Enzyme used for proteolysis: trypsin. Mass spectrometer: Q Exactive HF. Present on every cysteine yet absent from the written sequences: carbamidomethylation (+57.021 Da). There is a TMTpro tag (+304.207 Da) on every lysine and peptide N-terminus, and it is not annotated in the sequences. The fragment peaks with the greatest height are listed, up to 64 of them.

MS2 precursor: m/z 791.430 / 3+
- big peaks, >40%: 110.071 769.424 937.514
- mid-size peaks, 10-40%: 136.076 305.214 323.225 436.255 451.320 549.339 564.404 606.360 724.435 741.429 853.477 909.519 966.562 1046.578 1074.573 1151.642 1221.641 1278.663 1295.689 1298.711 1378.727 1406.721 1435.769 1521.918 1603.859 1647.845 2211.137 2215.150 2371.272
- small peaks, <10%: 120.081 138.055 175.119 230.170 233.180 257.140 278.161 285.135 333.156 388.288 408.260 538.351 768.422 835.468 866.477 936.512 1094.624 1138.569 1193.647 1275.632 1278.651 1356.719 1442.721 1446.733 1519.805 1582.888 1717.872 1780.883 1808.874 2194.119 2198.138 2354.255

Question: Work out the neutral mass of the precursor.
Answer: (m/z − 1.00728) × 3 = 2371.268 Da.

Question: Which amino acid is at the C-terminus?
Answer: K, lysine.

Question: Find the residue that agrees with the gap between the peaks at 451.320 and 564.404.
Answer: It works out to 113.084, which fits leucine or isoleucine (L/I) (residue mass 113.084).

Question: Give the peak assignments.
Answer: H immonium 110.071 | b(4) 769.424 | b(6) 937.514 | b(7) 1074.573 | y(1) 451.320 | b(10) 1406.721 | y(4) 853.477 | b(3) 606.360 | y(7) 1151.642 | y(3) 724.435 | a(7) 1046.578 | a(4) 741.429 | y(5) 966.562 | y(8) 1298.711 | b(9) 1278.663 | y(2) 564.404 | y(9) 1435.769 | b(1) 436.255 | Y immonium 136.076 | y(11) 1603.859 | b(8) 1221.641 | a(6) 909.519 | b(2) 549.339 | a(10) 1378.727 | intact tag 305.214 | b(11) 1519.805 | b(5) 866.477 | F immonium 120.081 | a(8) 1193.647 | y(4)-H2O 835.468 | int. HF 285.135 | b(13) 1808.874 | y(6) 1094.624 | int. FGQ 333.156 | a(13) 1780.883 | int. HF-CO 257.140 | a(1) 408.260

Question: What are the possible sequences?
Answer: MLGYPAHFGQLECLK [99%]